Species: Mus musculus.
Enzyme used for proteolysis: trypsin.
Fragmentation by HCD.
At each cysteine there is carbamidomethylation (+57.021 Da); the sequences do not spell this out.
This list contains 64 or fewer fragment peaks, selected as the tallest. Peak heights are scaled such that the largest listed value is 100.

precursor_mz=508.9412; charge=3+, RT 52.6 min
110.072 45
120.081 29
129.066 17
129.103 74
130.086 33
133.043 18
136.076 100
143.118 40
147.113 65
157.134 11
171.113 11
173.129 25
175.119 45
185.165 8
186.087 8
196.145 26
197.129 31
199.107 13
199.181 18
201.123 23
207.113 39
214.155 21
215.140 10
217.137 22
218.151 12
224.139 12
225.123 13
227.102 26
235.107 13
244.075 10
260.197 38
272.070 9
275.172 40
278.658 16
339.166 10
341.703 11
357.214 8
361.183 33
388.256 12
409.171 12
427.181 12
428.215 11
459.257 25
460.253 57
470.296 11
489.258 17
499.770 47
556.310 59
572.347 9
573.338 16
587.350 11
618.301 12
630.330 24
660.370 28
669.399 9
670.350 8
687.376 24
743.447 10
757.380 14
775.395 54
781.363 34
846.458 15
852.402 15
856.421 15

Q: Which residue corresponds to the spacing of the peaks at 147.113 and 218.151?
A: They sit 71.038 apart, and that matches alanine (A) (residue mass 71.037).

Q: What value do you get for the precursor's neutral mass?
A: Result 1523.802 Da; calc: (m/z − 1.00728) × 3.

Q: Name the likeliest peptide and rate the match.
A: KEVLCPELPPGSAK
Confidence in the match: confident, 99%

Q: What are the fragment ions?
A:
- y1+, 147.113
- y2+, 218.151
- y5+, 459.257
- y6+, 556.310
- y6++, 278.658
- y7+, 669.399
- b3+, 357.214
- b4+, 470.296
- b5+, 630.330
- b7+, 856.421
- y1-H2O+, 129.103
- y1-NH3+, 130.086
- y2-NH3+, 201.123
- imm C(cam), 133.043

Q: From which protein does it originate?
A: Cellular tumor antigen p53 (Tp53, P02340), residues 289 to 302 (shared; other genes: 2).

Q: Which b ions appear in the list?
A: b3, b4, b5 and b7.